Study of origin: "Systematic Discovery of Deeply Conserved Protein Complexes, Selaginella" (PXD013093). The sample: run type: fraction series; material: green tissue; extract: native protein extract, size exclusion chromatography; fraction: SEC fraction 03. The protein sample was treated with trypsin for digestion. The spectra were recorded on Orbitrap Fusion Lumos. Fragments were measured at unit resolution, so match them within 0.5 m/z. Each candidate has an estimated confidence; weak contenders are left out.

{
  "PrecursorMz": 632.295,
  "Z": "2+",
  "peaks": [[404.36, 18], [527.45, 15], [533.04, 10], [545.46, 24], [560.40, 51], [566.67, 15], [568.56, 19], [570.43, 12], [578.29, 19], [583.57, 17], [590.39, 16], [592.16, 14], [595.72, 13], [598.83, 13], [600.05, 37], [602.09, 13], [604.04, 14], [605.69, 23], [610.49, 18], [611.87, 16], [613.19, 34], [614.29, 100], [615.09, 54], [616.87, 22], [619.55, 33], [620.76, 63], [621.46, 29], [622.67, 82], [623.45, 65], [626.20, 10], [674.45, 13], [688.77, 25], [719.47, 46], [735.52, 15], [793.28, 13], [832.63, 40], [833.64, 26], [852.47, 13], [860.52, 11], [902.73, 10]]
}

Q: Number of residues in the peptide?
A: Residue count: 13.

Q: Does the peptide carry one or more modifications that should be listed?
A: No modification to report.

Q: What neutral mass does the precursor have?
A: First m/z − 1.00728, then × 2: 1262.575 Da.

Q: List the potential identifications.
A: GASSEIEDASAAR
Estimated confidence: 0.99

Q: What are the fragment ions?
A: 404.36: y4+, 590.39: y6+, 719.47: y7+, 832.63: y8+, 568.56: y11++, 604.04: y12++, 545.46: b6+, 674.45: b7+, 860.52: b9+, 527.45: b6-H2O+, 833.64: y8+ M+1

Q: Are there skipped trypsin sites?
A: It has none.